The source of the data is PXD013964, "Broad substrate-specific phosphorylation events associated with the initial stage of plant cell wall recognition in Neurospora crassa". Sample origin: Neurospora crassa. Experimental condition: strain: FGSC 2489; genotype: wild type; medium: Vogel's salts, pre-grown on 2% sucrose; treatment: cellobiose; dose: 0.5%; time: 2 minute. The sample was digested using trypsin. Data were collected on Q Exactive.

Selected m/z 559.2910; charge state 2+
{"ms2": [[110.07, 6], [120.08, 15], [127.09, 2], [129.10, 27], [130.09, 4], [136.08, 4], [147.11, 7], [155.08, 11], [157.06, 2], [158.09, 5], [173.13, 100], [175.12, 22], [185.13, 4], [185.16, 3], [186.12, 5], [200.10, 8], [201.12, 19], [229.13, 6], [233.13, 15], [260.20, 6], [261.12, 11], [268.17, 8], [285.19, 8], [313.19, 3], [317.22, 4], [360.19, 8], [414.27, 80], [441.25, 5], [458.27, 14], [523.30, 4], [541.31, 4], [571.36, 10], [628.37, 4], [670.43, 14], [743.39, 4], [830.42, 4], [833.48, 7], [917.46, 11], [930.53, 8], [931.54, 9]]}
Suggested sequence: SLSSDVDPGLK
P(correct): 99%
Mods: none
Chemical formula: C47H80N12O19
Explained intensity: 60%
Bonds covered: 8 of 10
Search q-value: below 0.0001
Order taken from the database: S1-L2, V6-D7
Matched peaks: 127.09 is internal PG-CO; 129.10 is y1-H2O; 130.09 is y1-NH3; 147.11 is y1; 155.08 is internal PG; 173.13 is a2; 201.12 is b2; 260.20 is y2; 268.17 is internal PGL; 317.22 is y3; 414.27 is y4; 628.37 is y6; 743.39 is y7; 830.42 is y8; 917.46 is y9